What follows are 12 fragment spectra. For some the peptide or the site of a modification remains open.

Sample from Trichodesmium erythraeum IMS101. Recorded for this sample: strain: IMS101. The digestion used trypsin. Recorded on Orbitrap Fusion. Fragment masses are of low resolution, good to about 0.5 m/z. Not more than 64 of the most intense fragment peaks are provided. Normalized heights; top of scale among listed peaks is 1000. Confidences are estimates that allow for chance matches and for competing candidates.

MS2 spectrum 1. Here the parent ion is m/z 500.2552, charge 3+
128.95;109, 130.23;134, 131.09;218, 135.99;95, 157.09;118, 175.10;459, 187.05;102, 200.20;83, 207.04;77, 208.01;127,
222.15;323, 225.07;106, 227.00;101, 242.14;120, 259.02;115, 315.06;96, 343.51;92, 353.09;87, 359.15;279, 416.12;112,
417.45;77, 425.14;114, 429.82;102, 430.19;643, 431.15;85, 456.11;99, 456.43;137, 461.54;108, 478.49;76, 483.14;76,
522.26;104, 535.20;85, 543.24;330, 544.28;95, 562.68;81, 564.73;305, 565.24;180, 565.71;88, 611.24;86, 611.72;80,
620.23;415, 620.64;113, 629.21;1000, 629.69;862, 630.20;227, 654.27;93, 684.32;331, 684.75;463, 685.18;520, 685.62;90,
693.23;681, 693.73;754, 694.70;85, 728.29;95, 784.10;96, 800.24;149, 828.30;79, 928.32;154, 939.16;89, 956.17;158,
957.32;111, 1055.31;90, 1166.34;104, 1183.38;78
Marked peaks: [(175.10, "y1 +R"), (359.15, "y3 +AL"), (430.19, "y4 +A"), (543.24, "y5 +L"), (416.12, "y8(2+) +SAE"), (564.73, "y10(2+) +E(na)F"), (629.21, "y11(2+) +E"), (693.73, "y12(2+) +Q"), (242.14, "b2 +LQ"), (522.26, "b4 +EE(na)"), (956.17, "b8"), (478.49, "b8(2+)"), (535.20, "b9(2+) +L"), (157.09, "y1-H2O"), (620.23, "y11-H2O(2+)"), (684.32, "y12-H2O(2+)"), (225.07, "b2-NH3"), (353.09, "b3-H2O"), (431.15, "y4 M+1"), (544.28, "y5 M+1"), (957.32, "b8 M+1")]
Candidate: LQEEFSAELAALR with a sodium ion in place of a proton (+21.982 Da) (unlocalised) (probable, 90%)

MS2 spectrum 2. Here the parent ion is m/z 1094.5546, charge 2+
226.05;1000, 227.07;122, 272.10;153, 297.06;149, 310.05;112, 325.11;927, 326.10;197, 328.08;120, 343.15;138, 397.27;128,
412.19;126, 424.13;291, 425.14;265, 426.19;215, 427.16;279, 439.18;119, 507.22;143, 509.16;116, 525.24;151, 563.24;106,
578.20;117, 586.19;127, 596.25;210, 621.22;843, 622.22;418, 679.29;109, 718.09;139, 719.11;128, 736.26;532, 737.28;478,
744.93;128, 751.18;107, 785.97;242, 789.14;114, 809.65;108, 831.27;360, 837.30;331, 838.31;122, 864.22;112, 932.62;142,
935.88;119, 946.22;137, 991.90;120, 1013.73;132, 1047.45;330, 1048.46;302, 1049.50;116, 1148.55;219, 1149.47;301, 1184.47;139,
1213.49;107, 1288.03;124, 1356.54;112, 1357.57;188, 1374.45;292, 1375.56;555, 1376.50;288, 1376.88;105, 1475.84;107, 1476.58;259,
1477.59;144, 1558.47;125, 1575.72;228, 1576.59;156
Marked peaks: [(621.22, "y6"), (736.26, "y7 +N(deam)"), (837.30, "y8 +T"), (1047.45, "y10 +PI"), (1148.55, "y11 +T"), (1374.45, "y13 +PE"), (1356.54, "y13-H2O"), (1357.57, "y13-NH3"), (272.10, "b3-H2O"), (596.25, "b6-H2O"), (586.19, "a6"), (622.22, "y6 M+1"), (838.31, "y8 M+1")]
Candidate: STTPQVVTPETPITN(deam)GTTSQK (favoured, 80%); alternatively STTPQVVTPETPITNGTTSQ(deam)K (outside chance, 5%)

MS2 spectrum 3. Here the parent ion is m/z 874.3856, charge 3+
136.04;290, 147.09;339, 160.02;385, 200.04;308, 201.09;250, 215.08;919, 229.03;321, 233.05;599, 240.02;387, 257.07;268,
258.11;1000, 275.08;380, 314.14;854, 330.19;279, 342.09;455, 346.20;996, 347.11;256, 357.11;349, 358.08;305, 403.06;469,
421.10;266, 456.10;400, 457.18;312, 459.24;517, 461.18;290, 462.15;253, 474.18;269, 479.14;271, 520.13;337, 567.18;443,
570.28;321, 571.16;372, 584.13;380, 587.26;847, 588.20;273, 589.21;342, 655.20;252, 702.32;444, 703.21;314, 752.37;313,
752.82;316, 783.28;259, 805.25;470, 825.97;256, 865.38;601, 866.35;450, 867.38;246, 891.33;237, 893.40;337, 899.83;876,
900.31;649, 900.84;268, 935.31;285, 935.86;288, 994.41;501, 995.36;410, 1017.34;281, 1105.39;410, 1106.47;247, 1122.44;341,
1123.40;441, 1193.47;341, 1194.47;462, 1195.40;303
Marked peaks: [(147.09, "y1 +K"), (275.08, "y2 +Q"), (346.20, "y3 +A"), (459.24, "y4 +L"), (587.26, "y5 +Q"), (702.32, "y6 +D"), (865.38, "y7 +Y"), (994.41, "y8 +E"), (1122.44, "y9 +Q"), (1193.47, "y10 +A"), (899.83, "y15(2+)"), (935.86, "y16(2+) +A"), (233.05, "b2 +MT"), (461.18, "b4 +VE"), (589.21, "b5 +Q"), (752.37, "b6 +Y"), (257.07, "y2-H2O"), (314.14, "b3-H2O"), (571.16, "b5-H2O"), (891.33, "y15-NH3(2+) or y15-H2O(2+)"), (136.04, "imm(Y)"), (588.20, "y5 M+1")]
Candidate: MTVEQYAPEDNQAQEYDQLAQK and a sodium ion in place of a proton (+21.982 Da), position not fixed by the fragments (probable, 90%)

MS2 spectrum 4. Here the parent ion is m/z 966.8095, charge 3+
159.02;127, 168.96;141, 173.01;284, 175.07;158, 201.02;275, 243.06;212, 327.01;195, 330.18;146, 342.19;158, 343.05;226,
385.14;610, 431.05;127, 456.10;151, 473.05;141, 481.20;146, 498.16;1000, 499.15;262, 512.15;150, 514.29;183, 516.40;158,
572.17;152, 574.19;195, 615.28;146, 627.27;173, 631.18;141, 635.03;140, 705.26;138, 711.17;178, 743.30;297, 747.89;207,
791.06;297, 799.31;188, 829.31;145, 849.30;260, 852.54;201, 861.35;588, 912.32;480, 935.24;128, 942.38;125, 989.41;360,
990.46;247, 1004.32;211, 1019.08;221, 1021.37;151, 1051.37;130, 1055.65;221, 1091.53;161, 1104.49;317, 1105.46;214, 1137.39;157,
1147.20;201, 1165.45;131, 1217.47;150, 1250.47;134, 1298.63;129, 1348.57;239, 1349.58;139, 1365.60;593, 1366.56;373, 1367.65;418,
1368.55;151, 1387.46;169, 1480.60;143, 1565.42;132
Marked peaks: [(175.07, "y1 +R"), (385.14, "y3 +PL"), (514.29, "y4 +E"), (627.27, "y5 +L"), (861.35, "y7 +SF"), (989.41, "y8 +Q"), (1250.47, "y10 +NF"), (1365.60, "y11 +N(deam)"), (1147.20, "y19(2+)"), (201.02, "b2 +SL"), (330.18, "b3 +E"), (849.30, "b7"), (711.17, "b12(2+)"), (1348.57, "y11-NH3"), (173.01, "a2"), (431.05, "y7(2+) or a4"), (990.46, "y8 M+1"), (1366.56, "y11 M+1")]
Candidate: SLEEFKDVTENQIN(deam)NFQSFLEPLR (favoured, 70%); alternatively SLEEFKDVTENQINNFQ(deam)SFLEPLR (outside chance, 15%); alternatively SLEEFKDVTENQINN(deam)FQSFLEPLR (outside chance, 10%)

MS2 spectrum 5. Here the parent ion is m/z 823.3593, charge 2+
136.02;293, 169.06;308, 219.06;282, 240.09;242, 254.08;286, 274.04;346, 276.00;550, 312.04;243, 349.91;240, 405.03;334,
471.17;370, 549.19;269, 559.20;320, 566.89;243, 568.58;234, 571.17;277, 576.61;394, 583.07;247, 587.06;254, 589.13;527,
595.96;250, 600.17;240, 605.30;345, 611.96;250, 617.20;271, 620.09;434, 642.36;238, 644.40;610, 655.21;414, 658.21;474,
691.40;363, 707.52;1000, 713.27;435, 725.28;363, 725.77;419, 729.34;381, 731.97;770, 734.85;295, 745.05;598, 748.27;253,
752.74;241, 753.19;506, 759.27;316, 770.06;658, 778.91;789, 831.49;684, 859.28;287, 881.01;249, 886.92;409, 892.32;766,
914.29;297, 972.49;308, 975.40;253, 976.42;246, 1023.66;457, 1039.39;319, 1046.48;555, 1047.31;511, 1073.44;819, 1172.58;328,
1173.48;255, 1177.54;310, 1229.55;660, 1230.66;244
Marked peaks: [(587.06, "y5"), (658.21, "y6 +A"), (729.34, "y7 +A"), (892.32, "y8 +Y"), (1023.66, "y9 +M"), (274.04, "b3 +SGE"), (405.03, "b4 +M"), (136.02, "imm(Y)")]
Candidate: SGEMM(ox)AMYAANNIAR (favoured, 75%); alternatively SGEMMAM(ox)YAANNIAR (outside chance, 10%)

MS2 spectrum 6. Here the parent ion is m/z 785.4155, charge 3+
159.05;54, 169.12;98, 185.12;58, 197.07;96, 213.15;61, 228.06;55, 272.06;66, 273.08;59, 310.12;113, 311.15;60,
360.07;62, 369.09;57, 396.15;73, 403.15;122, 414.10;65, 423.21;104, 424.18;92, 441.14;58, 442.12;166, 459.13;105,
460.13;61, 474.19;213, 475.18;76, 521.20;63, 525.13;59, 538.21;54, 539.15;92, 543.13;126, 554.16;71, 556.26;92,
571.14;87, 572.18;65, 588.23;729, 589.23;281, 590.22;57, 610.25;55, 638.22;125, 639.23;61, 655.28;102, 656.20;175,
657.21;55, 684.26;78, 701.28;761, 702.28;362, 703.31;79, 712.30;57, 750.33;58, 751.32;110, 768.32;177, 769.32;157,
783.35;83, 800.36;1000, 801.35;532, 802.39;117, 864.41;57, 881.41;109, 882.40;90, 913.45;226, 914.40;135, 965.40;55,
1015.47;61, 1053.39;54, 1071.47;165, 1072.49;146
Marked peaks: [(403.15, "y3 +NNR"), (474.19, "y4 +A"), (588.23, "y5 +N"), (701.28, "y6 +L"), (800.36, "y7 +V"), (913.45, "y8 +I"), (1071.47, "y10 +GT"), (459.13, "b5"), (556.26, "b6 +P"), (655.28, "b7 +V"), (768.32, "b8 +I"), (881.41, "b9 +I"), (1053.39, "b11 +N(deam)G"), (272.06, "y2-NH3"), (571.14, "y5-NH3"), (684.26, "y6-NH3"), (783.35, "y7-NH3"), (442.12, "b5-NH3"), (538.21, "b6-H2O"), (539.15, "b6-NH3"), (638.22, "b7-NH3"), (750.33, "b8-H2O"), (751.32, "b8-NH3"), (864.41, "b9-NH3"), (712.30, "b15-H2O(2+)"), (159.05, "a2"), (475.18, "y4 M+1"), (589.23, "y5 M+1"), (639.23, "b7-NH3 M+1"), (702.28, "y6 M+1"), (801.35, "y7 M+1"), (914.40, "y8 M+1")]
Candidate: VSTGNPVIIN(deam)GTEGTIVLNANNR (favoured, 70%); alternatively VSTGNPVIINGTEGTIVLN(deam)ANNR (outside chance, 15%)

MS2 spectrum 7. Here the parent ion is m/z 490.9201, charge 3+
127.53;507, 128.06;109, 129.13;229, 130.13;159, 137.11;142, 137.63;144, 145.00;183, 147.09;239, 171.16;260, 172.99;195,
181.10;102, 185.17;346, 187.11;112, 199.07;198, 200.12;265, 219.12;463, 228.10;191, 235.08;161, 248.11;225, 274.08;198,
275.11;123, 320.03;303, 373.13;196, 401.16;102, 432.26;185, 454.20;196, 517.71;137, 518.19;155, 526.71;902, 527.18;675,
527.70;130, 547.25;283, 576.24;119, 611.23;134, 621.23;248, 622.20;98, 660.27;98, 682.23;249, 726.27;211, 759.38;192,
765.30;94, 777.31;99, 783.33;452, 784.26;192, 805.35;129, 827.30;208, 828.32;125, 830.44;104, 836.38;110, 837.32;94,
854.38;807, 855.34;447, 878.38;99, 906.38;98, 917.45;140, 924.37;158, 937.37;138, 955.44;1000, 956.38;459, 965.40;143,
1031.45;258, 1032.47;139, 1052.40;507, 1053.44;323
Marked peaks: none made
Candidate: no peptide assigned

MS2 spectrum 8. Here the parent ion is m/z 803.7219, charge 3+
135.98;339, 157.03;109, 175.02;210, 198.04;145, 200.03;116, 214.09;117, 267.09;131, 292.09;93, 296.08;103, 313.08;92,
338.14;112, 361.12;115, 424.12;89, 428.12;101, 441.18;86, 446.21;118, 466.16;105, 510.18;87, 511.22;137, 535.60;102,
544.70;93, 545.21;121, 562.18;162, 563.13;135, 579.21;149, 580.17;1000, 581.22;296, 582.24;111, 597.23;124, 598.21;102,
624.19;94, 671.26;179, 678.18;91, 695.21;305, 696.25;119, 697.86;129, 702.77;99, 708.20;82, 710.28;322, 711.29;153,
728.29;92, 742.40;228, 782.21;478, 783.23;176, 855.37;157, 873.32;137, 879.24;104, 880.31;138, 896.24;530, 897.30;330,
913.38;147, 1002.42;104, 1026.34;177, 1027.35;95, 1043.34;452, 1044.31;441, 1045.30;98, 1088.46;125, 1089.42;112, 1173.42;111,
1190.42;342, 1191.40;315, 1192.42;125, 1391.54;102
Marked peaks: [(175.02, "y1 +R"), (338.14, "y2 +Y"), (466.16, "y3 +Q"), (580.17, "y4 +N"), (695.21, "y5 +N(deam)"), (782.21, "y6 +S"), (896.24, "y7 +N"), (1043.34, "y8 +F"), (1190.42, "y9 +F"), (313.08, "b3 +QIA"), (441.18, "b4 +Q"), (728.29, "b7 +SSL"), (562.18, "y4-H2O"), (678.18, "y5-NH3"), (879.24, "y7-NH3"), (1026.34, "y8-NH3"), (1173.42, "y9-NH3"), (296.08, "b3-NH3"), (424.12, "b4-NH3"), (511.22, "b5-NH3"), (597.23, "b6-H2O"), (710.28, "b7-H2O"), (873.32, "b8-H2O"), (1002.42, "b9-NH3"), (1088.46, "b10-H2O"), (544.70, "b10-H2O(2+)"), (214.09, "a2"), (157.03, "y1-H2O or b3(2+)"), (510.18, "b5-H2O or b9(2+)"), (135.98, "imm(Y)"), (581.22, "y4 M+1"), (696.25, "y5 M+1"), (783.23, "y6 M+1"), (897.30, "y7 M+1"), (1027.35, "y8-NH3 M+1"), (1191.40, "y9 M+1")]
Candidate: QIAQSSLYQSLFFNSN(deam)NQYR (favoured, 70%); alternatively QIAQSSLYQSLFFNSNN(deam)QYR (outside chance, 25%)

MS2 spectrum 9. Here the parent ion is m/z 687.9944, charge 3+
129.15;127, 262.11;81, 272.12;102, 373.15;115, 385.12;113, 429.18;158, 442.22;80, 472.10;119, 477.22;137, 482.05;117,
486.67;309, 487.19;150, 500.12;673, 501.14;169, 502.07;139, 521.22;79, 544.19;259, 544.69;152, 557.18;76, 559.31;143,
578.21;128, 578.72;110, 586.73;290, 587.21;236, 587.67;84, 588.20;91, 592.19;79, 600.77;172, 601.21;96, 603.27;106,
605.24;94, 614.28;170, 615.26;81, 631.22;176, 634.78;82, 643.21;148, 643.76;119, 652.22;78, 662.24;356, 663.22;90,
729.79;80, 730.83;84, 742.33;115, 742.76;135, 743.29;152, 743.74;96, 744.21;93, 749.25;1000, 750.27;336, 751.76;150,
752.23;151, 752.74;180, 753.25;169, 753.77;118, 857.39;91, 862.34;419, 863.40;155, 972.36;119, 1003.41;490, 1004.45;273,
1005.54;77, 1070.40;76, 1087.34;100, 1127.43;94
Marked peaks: [(262.11, "y2 +DK"), (477.22, "y4 +SQ"), (605.24, "y6 +GA"), (662.24, "y7 +G"), (749.25, "y8 +S"), (862.34, "y9 +L"), (603.27, "y12(2+) +DDL"), (753.25, "y15(2+) +GKD"), (272.12, "b2 +DR"), (385.12, "b3 +L"), (500.12, "b4 +N(deam)"), (557.18, "b5 +G"), (614.28, "b6 +G"), (742.33, "b7 +K"), (857.39, "b8 +D"), (429.18, "b8(2+)"), (972.36, "b9 +D"), (1087.34, "b10 +D"), (544.19, "b10(2+)"), (600.77, "b11(2+) +L"), (729.79, "b14(2+) +LSG"), (587.21, "y6-H2O"), (1070.40, "b10-NH3"), (486.67, "b9(2+) or b14(3+)"), (501.14, "b4 M+1"), (615.26, "b6 M+1"), (663.22, "y7 M+1"), (750.27, "y8 M+1"), (863.40, "y9 M+1")]
Candidate: DRLN(deam)GGKDDDLLSGGASQDK (secure, 98%)

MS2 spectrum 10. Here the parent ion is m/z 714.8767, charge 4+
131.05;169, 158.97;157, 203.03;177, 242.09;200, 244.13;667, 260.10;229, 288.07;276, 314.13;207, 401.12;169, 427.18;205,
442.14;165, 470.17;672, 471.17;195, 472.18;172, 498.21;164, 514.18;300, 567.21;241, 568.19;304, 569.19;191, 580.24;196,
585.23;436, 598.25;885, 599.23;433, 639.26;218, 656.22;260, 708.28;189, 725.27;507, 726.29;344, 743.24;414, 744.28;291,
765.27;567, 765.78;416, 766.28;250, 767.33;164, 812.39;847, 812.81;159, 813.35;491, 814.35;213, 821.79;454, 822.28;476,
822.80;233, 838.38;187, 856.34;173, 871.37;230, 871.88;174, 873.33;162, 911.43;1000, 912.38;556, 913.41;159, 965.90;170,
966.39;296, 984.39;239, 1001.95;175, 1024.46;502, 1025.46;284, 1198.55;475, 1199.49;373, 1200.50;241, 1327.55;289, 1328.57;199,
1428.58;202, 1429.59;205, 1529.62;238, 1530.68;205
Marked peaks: [(244.13, "y2 +PK"), (470.17, "y4 +PE"), (598.25, "y5 +K"), (812.39, "y7 +VD"), (911.43, "y8 +V"), (1024.46, "y9 +I"), (1198.55, "y10 +C(pam)"), (822.28, "y14(2+)"), (871.37, "y15(2+) +V"), (965.90, "y17(2+) +GM"), (158.97, "b2 +SA"), (514.18, "b5 +LQN"), (585.23, "b6 +A"), (656.22, "b7 +A"), (743.24, "b8 +S"), (856.34, "b9 +I"), (984.39, "b11 +AG"), (580.24, "y5-H2O"), (812.81, "y14-H2O(2+)"), (567.21, "b6-H2O"), (568.19, "b6-NH3"), (639.26, "b7-NH3"), (725.27, "b8-H2O"), (838.38, "b9-H2O"), (966.39, "b11-H2O"), (131.05, "a2"), (765.27, "y13(2+) or b16(2+)"), (1327.55, "y11 or b14"), (1428.58, "y12 or b15"), (1529.62, "y13 or b16"), (471.17, "y4 M+1"), (599.23, "y5 M+1"), (912.38, "y8 M+1"), (1025.46, "y9 M+1"), (1199.49, "y10 M+1")]
Candidate: SALQNAASIAGMVLTTEC(pam)IVVDKPEPK (probable, 90%)

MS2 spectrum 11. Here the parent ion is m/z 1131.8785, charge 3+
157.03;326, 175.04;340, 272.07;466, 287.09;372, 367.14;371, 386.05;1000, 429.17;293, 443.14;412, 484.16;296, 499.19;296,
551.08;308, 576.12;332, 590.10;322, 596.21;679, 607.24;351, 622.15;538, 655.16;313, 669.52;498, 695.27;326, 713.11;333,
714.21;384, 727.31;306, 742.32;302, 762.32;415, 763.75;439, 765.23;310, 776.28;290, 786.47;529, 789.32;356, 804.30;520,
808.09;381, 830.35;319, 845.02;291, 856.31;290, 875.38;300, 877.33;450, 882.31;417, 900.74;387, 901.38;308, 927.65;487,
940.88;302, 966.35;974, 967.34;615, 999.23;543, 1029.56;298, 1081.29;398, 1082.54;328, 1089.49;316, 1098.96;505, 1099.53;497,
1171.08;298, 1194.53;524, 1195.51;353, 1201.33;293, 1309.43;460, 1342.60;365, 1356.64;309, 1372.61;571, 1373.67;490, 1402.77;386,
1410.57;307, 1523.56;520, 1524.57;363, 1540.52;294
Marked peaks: [(175.04, "y1 +R"), (386.05, "y3 +NP"), (762.32, "y6 +NYV"), (966.35, "y8 +GF"), (484.16, "y8(2+)"), (1081.29, "y9 +N(deam)"), (1194.53, "y10 +I"), (1309.43, "y11 +D"), (1410.57, "y12 +T"), (1523.56, "y13 +I"), (1082.54, "y20(2+)"), (804.30, "b7"), (875.38, "b8 +A"), (157.03, "y1-H2O"), (429.17, "b8-H2O(2+)"), (776.28, "a7"), (272.07, "y2 or b3"), (967.34, "y8 M+1"), (1195.51, "y10 M+1"), (1524.57, "y13 M+1")]
Candidate: AAEYMTHAPNGSINSVGGIITDIN(deam)GFNYVNPR (favoured, 80%); alternatively AAEYMTHAPNGSINSVGGIITDINGFN(deam)YVNPR (outside chance, 5%)

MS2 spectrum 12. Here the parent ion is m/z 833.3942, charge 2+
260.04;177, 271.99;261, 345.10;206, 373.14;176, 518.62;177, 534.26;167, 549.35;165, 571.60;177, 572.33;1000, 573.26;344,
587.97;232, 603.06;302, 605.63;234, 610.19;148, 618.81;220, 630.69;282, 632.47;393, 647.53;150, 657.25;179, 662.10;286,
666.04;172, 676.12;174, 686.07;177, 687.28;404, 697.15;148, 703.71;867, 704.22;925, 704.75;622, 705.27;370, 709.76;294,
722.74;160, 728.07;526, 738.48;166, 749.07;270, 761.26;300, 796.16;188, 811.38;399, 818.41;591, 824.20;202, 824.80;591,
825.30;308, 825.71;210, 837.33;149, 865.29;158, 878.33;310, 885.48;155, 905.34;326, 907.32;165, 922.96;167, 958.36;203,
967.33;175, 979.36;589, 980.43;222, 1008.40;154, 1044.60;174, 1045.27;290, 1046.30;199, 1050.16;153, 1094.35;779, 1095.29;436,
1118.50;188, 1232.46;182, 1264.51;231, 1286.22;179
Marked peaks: none made
Candidate: unassigned